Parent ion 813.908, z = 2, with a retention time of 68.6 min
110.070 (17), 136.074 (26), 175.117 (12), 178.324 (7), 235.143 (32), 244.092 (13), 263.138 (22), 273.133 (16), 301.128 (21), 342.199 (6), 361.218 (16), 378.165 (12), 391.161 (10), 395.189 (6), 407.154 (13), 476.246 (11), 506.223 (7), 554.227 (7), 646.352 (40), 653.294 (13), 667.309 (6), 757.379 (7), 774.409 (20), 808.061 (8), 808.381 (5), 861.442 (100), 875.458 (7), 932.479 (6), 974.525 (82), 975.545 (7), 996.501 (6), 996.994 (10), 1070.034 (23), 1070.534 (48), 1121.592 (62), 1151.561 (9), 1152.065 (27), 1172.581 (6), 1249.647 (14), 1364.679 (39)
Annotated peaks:
immonium Y: 136.074
y1: 175.117
a2: 235.143
internal DQ: 244.092
b2: 263.138
y3: 361.218
b3: 378.165
internal DQF: 391.161
internal YDQ: 407.154
y4: 476.246
b4: 506.223
internal YDQF: 554.227
y6: 646.352
b5: 653.294
y7-NH3: 757.379
y7: 774.409
y8: 861.442
y9: 974.525
y10: 1121.592
b10: 1151.561
y11: 1249.647
y12: 1364.679
Candidate sequences: {"VYDQFLSQGLDSVR": "99%"}
Matched intensity: 71%
Backbone bonds with an ion: 10 of 13
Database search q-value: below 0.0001
Specificity: one end was not made by the enzyme
Stretches of unproven order: V1-Y2, G9-L10, S12-V13

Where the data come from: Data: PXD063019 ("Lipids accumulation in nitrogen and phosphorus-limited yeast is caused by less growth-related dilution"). Species in the dataset: Yarrowia lipolytica and Rhodotorula toruloides. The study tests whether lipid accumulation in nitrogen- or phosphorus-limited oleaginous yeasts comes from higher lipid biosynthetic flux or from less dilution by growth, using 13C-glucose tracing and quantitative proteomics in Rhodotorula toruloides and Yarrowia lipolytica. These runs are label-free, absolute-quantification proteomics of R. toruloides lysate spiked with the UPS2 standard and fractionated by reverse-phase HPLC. Digestion protease: trypsin. Fragmentation was carried out by HCD.